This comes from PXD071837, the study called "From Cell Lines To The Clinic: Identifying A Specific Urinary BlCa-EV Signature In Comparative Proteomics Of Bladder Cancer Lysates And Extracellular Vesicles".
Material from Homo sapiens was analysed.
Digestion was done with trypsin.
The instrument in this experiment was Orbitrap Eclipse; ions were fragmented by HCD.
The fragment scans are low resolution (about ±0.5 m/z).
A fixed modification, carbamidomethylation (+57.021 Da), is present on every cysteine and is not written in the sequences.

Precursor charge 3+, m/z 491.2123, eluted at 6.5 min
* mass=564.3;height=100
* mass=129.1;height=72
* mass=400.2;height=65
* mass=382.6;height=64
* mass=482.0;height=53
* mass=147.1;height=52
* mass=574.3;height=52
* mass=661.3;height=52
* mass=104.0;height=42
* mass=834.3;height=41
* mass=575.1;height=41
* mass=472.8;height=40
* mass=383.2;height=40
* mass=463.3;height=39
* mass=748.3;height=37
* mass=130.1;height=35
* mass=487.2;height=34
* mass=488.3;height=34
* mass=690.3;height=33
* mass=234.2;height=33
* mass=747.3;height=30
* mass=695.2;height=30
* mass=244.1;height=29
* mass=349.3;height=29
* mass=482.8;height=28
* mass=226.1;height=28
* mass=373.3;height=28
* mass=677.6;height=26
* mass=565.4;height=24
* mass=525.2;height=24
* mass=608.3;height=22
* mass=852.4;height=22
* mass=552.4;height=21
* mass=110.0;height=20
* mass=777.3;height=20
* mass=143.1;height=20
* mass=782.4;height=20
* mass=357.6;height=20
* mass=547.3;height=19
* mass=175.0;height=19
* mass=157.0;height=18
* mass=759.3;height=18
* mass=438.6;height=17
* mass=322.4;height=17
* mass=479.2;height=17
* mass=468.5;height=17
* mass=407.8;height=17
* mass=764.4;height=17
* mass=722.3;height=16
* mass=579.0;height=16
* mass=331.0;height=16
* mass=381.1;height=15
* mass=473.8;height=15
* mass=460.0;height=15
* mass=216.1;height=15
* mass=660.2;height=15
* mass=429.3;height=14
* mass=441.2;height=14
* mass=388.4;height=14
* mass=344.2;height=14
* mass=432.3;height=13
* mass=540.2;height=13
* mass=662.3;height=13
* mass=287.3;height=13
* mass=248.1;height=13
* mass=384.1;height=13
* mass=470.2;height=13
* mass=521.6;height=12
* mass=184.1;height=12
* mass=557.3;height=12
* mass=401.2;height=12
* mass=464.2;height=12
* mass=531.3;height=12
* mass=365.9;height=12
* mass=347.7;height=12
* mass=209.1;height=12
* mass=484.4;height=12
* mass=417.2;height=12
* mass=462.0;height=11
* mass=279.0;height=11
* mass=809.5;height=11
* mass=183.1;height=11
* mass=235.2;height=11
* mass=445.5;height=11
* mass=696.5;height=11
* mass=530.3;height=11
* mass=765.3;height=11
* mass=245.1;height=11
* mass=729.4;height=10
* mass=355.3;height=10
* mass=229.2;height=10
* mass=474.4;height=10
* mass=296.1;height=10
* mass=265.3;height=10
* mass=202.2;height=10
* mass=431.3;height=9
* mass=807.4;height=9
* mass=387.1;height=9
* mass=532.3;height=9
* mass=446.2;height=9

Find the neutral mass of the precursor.
From (m/z − 1.00728) × 3 we get 1470.615 Da.

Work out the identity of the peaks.
- y1 +K, 147.1
- y2 +T, 248.1
- y3 +T, 349.3
- y4 +N, 463.3
- y5 +T, 564.3
- y6 +M, 695.2
- y7 +S, 782.4
- b2 +DK, 244.1
- b6, 690.3
- b7 +S, 777.3
- y1-H2O, 129.1
- b2-H2O, 226.1
- b4-H2O, 470.2
- a2, 216.1
- M immonium, 104.0
- y4 iso1, 464.2
- y5 iso1, 565.4

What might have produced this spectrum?
DKEDSDSMTNTTK - confident